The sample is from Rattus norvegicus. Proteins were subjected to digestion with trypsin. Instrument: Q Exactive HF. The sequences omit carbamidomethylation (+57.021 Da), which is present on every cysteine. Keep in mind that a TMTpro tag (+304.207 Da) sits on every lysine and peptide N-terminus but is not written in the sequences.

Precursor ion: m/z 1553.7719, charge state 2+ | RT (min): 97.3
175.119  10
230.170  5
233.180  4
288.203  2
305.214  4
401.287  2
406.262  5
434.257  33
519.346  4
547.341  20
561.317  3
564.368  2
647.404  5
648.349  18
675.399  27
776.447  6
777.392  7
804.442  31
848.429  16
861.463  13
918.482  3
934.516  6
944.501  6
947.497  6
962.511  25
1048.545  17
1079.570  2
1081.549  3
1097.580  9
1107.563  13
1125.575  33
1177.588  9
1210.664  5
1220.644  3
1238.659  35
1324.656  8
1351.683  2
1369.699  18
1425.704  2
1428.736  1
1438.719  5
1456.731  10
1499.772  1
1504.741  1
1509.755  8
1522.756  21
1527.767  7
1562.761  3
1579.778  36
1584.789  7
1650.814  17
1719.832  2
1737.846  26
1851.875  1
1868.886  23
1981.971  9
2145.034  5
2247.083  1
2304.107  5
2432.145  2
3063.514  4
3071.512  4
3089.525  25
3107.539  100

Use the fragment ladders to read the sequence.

The precursor m/z of 1553.7719 at charge 2+ translates to a neutral mass of 3105.529 Da.

Beginning at water plus a proton (19.018), read the y ions from the C-terminus:
y1 175.119: +156.101 = R
y2 288.203: +113.084 = L/I
y3 401.287: +113.084 = L/I
y4 561.317: +160.030 = C(+57.02)
y5 648.349: +87.032 = S
y6 777.392: +129.043 = E
y7 848.429: +71.037 = A
y8 947.497: +99.068 = V
y9 1048.545: +101.048 = T
y10 1177.588: +129.043 = E
y11 1324.656: +147.068 = F
y12 1425.704: +101.048 = T
y13 1522.756: +97.052 = P
y14 1579.778: +57.022 = G
y15 1650.814: +71.036 = A
y16 1737.846: +87.032 = S
y17 1868.886: +131.040 = M
y18 1981.971: +113.085 = L/I
y19 2145.034: +163.063 = Y
y ion 2432.145: +287.111 = possibly T + W (order not shown)
From the last y ion to the whole peptide (MH+): 674.39 = a gap, left open

In the b series, reading runs from the N-terminus and begins at a proton (1.007):
b1 434.257: +433.250 = E with the terminal +304.21
b2 547.341: +113.084 = L/I
b3 675.399: +128.058 = Q
b4 804.442: +129.043 = E
b5 861.463: +57.021 = G
b6 962.511: +101.048 = T
b7 1125.575: +163.064 = Y
b8 1238.659: +113.084 = L/I
b9 1369.699: +131.040 = M
b10 1456.731: +87.032 = S
b11 1527.767: +71.036 = A
b12 1584.789: +57.022 = G

With a calculated mass of 3105.532 Da, ELQEGTYIMSAGPTFETVAESCLLR is the matched peptide. The masses do not tell L from I, so that choice is not read from the ladders.

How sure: 0.99
Labelled peaks:
m/z 175.119: y1
m/z 288.203: y2
m/z 401.287: y3
m/z 561.317: y4
m/z 648.349: y5
m/z 777.392: y6
m/z 848.429: y7
m/z 947.497: y8
m/z 1048.545: y9
m/z 1177.588: y10
m/z 1324.656: y11
m/z 1425.704: y12
m/z 1522.756: y13
m/z 1579.778: y14
m/z 1650.814: y15
m/z 1737.846: y16
m/z 1868.886: y17
m/z 1981.971: y18
m/z 2145.034: y19
m/z 2432.145: y22
m/z 434.257: b1
m/z 547.341: b2
m/z 675.399: b3
m/z 804.442: b4
m/z 861.463: b5
m/z 962.511: b6
m/z 1125.575: b7
m/z 1238.659: b8
m/z 1369.699: b9
m/z 1456.731: b10
m/z 1527.767: b11
m/z 1584.789: b12
m/z 1504.741: y13-H2O
m/z 1562.761: y14-NH3
m/z 1719.832: y16-H2O
m/z 1851.875: y17-NH3
m/z 944.501: b6-H2O
m/z 1107.563: b7-H2O
m/z 1220.644: b8-H2O
m/z 1351.683: b9-H2O
m/z 1438.719: b10-H2O
m/z 1509.755: b11-H2O
m/z 406.262: a1
m/z 519.346: a2
m/z 647.404: a3
m/z 776.447: a4
m/z 934.516: a6
m/z 1097.580: a7
m/z 1210.664: a8
m/z 1428.736: a10
m/z 1499.772: a11
m/z 305.214: tag ion